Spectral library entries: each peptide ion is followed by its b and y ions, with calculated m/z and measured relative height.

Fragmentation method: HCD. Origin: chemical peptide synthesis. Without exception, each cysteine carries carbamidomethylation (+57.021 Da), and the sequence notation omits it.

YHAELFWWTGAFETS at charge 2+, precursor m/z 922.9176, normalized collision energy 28
[207.098] 868 = y(2)
[301.130] 519 = b(2)
[372.167] 236 = b(3)
[483.209] 202 = y(4)
[501.209] 253 = b(4)
[611.267] 171 = y(6)
[614.293] 401 = b(5)
[681.817] 193 = b(11)++
[712.315] 285 = y(7)
[761.362] 989 = b(6)
[898.394] 309 = y(8)
[947.441] 1000 = b(7)
[1133.520] 877 = b(8)
[1234.568] 543 = b(9)
[1291.589] 172 = b(10)
[1362.627] 861 = b(11)
[1509.695] 337 = b(12)

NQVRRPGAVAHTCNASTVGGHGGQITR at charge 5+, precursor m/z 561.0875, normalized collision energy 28
[175.119] 79 = y(1)
[327.693] 124 = b(5)++
[384.709] 260 = y(7)++
[389.251] 61 = y(3)
[396.223] 117 = b(11)+++
[413.220] 65 = y(8)++
[429.906] 177 = b(12)+++
[441.731] 163 = y(9)++
[483.249] 332 = b(13)+++
[491.265] 195 = y(10)++
[521.264] 420 = b(14)+++
[525.302] 173 = b(10)++
[539.258] 451 = y(16)+++
[541.789] 204 = y(11)++
[544.943] 428 = b(15)+++
[573.953] 132 = b(16)+++
[574.331] 144 = y(5)
[585.305] 539 = y(12)++
[593.831] 1000 = b(11)++
[607.636] 150 = b(17)+++
[620.823] 262 = y(13)++
[631.352] 695 = y(6)
[644.355] 100 = b(12)++
[659.666] 72 = b(19)+++
[677.845] 536 = y(14)++
[678.673] 105 = b(20)+++
[716.684] 88 = y(22)+++
[757.860] 189 = y(15)++
[882.454] 138 = y(9)

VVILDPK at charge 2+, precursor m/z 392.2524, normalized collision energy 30
[147.113] 80 = y(1)
[199.144] 243 = b(2)
[244.166] 1000 = y(2)
[293.184] 3 = y(5)++
[312.228] 40 = b(3)
[359.193] 60 = y(3)
[425.312] 3 = b(4)
[472.277] 65 = y(4)
[585.361] 314 = y(5)
[684.429] 83 = y(6)

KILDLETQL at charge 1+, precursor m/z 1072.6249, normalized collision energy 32
[242.186] 102 = b(2)
[260.160] 106 = y(2)
[355.270] 375 = b(3)
[361.208] 228 = y(3)
[470.297] 954 = b(4)
[583.381] 659 = b(5)
[603.335] 54 = y(5)
[712.424] 1000 = b(6)
[813.472] 643 = b(7)
[831.446] 51 = y(7)
[941.530] 682 = b(8)

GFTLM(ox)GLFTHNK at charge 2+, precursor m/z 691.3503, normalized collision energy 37
[147.113] 102 = y(1)
[205.097] 775 = b(2)
[261.156] 712 = y(2)
[306.145] 1000 = b(3)
[380.211] 85 = y(6)++
[398.215] 801 = y(3)
[419.229] 76 = b(4)
[482.239] 219 = y(8)++
[499.262] 598 = y(4)
[538.781] 39 = y(9)++
[566.264] 30 = b(5)
[646.331] 500 = y(5)
[759.415] 139 = y(6)
[816.436] 855 = y(7)
[963.472] 441 = y(8)
[1076.556] 115 = y(9)
[1177.603] 34 = y(10)

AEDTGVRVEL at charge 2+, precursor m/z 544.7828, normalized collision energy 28
[132.102] 125 = y(1)
[201.087] 466 = b(2)
[261.145] 18 = y(2)
[316.114] 151 = b(3)
[360.213] 14 = y(3)
[365.180] 16 = b(7)++
[387.229] 17 = y(7)++
[414.714] 9 = b(8)++
[417.162] 74 = b(4)
[474.183] 21 = b(5)
[479.235] 47 = b(9)++
[516.314] 178 = y(4)
[573.251] 14 = b(6)
[615.382] 96 = y(5)
[672.404] 423 = y(6)
[729.353] 68 = b(7)
[773.452] 399 = y(7)
[828.421] 81 = b(8)
[888.479] 1000 = y(8)
[957.464] 112 = b(9)
[1017.521] 38 = y(9)

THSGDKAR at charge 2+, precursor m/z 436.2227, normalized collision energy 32
[175.119] 114 = y(1)
[239.114] 497 = b(2)
[246.156] 14 = y(2)
[317.169] 10 = y(6)++
[326.146] 46 = b(3)
[374.251] 206 = y(3)
[385.699] 298 = y(7)++
[489.278] 28 = y(4)
[498.194] 11 = b(5)
[546.299] 204 = y(5)
[633.331] 1000 = y(6)

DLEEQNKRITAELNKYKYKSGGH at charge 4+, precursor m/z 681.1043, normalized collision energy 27
[156.077] 684 = y(1)
[213.098] 63 = y(2)
[229.118] 371 = b(2)
[270.120] 39 = y(3)
[357.152] 108 = y(4)
[358.161] 143 = b(3)
[388.706] 51 = y(7)++
[470.238] 217 = y(8)++
[485.247] 107 = y(5)
[507.254] 95 = b(8)++
[534.285] 36 = y(9)++
[591.307] 34 = y(10)++
[622.339] 77 = y(16)+++
[647.849] 186 = y(11)++
[648.310] 369 = y(6)
[649.337] 245 = b(16)+++
[692.036] 387 = b(17)+++
[703.052] 86 = y(18)+++
[714.360] 113 = b(12)++
[745.738] 221 = y(19)+++
[746.390] 259 = b(18)+++
[747.889] 64 = y(13)++
[770.902] 101 = b(13)++
[776.405] 193 = y(7)
[788.752] 565 = y(20)+++
[789.089] 740 = b(19)+++
[798.412] 44 = y(14)++
[818.099] 60 = b(20)+++
[827.923] 113 = b(14)++
[831.766] 1000 = y(21)+++
[856.114] 223 = b(22)+++
[891.971] 145 = b(15)++
[939.468] 123 = y(8)
[973.503] 68 = b(16)++